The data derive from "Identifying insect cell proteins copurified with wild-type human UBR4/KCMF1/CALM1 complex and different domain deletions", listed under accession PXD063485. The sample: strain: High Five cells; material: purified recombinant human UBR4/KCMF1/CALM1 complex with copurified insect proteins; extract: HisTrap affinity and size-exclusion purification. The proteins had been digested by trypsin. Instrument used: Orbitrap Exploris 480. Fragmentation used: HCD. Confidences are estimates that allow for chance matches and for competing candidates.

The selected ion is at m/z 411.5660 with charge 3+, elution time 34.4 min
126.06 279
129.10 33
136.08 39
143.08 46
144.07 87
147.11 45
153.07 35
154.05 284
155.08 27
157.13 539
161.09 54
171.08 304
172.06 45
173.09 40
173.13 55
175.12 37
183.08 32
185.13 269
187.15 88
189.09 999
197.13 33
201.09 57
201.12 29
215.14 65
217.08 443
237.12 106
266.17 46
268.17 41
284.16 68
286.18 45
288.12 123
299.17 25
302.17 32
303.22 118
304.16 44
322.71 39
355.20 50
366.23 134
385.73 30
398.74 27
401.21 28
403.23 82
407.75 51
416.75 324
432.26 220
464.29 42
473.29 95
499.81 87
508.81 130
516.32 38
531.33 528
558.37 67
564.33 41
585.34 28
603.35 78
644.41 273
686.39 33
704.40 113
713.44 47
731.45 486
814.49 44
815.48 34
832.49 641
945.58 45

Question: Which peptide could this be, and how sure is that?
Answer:
- SEALTSLVERK, probability 99%

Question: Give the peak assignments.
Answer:
  147.11 y1
  303.22 y2
  432.26 y3
  531.33 y4
  266.17 y4++
  644.41 y5
  322.71 y5++
  731.45 y6
  366.23 y6++
  832.49 y7
  416.75 y7++
  945.58 y8
  473.29 y8++
  508.81 y9++
  217.08 b2
  288.12 b3
  401.21 b4
  129.10 y1-H2O
  713.44 y6-H2O
  814.49 y7-H2O
  407.75 y7-H2O++
  464.29 y8-H2O++
  499.81 y9-H2O++
  564.33 y10-H2O++
  189.09 a2
  157.13 int AL-CO
  173.09 int EA-CO
  173.13 int SL-CO
  183.08 int EA-H2O
  185.13 int AL
  187.15 int LT-CO
  197.13 int LT-H2O
  201.09 int EA
  201.12 int SL
  215.14 int LT
  268.17 int ALT-H2O
  284.16 int LTS-H2O
  286.18 int ALT
  302.17 int LTS

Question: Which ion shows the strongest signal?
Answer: The signal at m/z 189.09 corresponds to a2, namely the first 2 residues (SE), charge 1+, minus CO.

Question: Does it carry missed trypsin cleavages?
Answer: 1 skipped, after R10.

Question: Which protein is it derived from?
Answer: Eukaryotic translation initiation factor 3 subunit E (LOC113502235, A0A7E5WFR3), residues 420 to 430.

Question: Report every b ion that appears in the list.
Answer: b2, b3 and b4.